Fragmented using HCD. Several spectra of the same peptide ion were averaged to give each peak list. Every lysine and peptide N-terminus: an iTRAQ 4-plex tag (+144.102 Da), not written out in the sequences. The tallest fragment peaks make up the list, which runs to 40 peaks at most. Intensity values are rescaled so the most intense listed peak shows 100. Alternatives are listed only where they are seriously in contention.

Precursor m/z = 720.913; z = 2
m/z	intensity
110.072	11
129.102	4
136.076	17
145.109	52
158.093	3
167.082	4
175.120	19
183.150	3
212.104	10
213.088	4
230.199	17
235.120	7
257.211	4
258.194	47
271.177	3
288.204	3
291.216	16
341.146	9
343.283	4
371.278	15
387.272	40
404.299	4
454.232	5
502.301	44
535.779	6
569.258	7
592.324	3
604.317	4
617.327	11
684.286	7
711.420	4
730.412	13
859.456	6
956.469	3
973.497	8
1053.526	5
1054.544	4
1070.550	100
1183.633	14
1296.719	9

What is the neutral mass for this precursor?
Using (m/z − 1.00728) × 2, the mass is 1439.811 Da.

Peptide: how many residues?
Number of residues: 11.

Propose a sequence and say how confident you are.
IIPNEIDDVLR, probability 99%

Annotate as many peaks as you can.
175.120 y1 +R, 288.204 y2 +L, 387.272 y3 +V, 502.301 y4 +D, 617.327 y5 +D, 730.412 y6 +I, 859.456 y7 +E, 973.497 y8 +N, 1070.550 y9 +P, 535.779 y9²⁺, 1183.633 y10 +I, 592.324 y10²⁺, 258.194 b1 +I, 371.278 b2 +I, 711.420 b5 +PNE, 158.093 y1-NH3, 271.177 y2-NH3, 956.469 y8-NH3, 1053.526 y9-NH3, 230.199 a1, 343.283 a2, 212.104 int PN, 341.146 int PNE, 454.232 int IPNE, 569.258 int PNEID, 684.286 int PNEIDD, 145.109 tag ion, 1054.544 y9-NH3 M+1

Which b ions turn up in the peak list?
b1, b2 and b5.

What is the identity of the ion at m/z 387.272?
The identity of the m/z 387.272 peak is y3: the last 3 residues (VLR), charge 1+.

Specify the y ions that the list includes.
y1, y2, y3, y4, y5, y6, y7, y8, y9 and y10.